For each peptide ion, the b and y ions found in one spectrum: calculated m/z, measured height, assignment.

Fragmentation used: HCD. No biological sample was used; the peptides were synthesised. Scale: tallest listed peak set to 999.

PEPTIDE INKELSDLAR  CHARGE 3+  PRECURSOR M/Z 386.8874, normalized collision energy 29
175.119 270 y1
180.124 40 y3^2
228.134 60 b2
246.156 430 y2
356.229 40 b3
359.240 739 y3
466.264 300 y8^2
474.267 579 y4
485.272 200 b4
523.285 390 y9^2
561.299 759 y5
674.383 869 y6
800.415 30 b7
803.426 999 y7

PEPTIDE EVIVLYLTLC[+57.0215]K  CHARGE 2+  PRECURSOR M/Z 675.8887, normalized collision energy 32
147.113 50 y1
229.118 899 b2
307.143 460 y2
342.202 539 b3
420.228 240 y3
441.271 170 b4
521.275 450 y4
554.355 40 b5
634.359 370 y5
717.418 10 b6
797.423 869 y6
910.507 999 y7
1009.575 659 y8
1122.659 340 y9

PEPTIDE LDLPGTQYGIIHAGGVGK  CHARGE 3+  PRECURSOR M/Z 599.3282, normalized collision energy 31
147.113 50 y1
204.134 150 y2
229.118 539 b2
303.203 30 y3
313.174 80 y7^2
342.202 70 b3
360.224 30 y4
369.716 40 y8^2
417.246 140 y5
454.769 30 y10^2
488.283 230 y6
536.301 70 y11^2
625.342 300 y7
650.854 80 y13^2
654.851 30 b12^2
679.365 180 y14^2
690.370 20 b13^2
718.880 190 b14^2
727.891 999 y15^2
738.426 190 y8
784.433 70 y16^2
851.510 50 y9
908.531 250 y10
1071.595 180 y11
1199.653 20 y12
1357.722 20 y14

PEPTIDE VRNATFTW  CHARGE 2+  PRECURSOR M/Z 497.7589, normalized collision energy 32
205.097 839 y1
221.132 30 b4^2
271.656 30 b5^2
306.145 529 y2
395.714 50 b7^2
441.257 20 b4
542.305 440 b5
689.373 999 b6
790.421 639 b7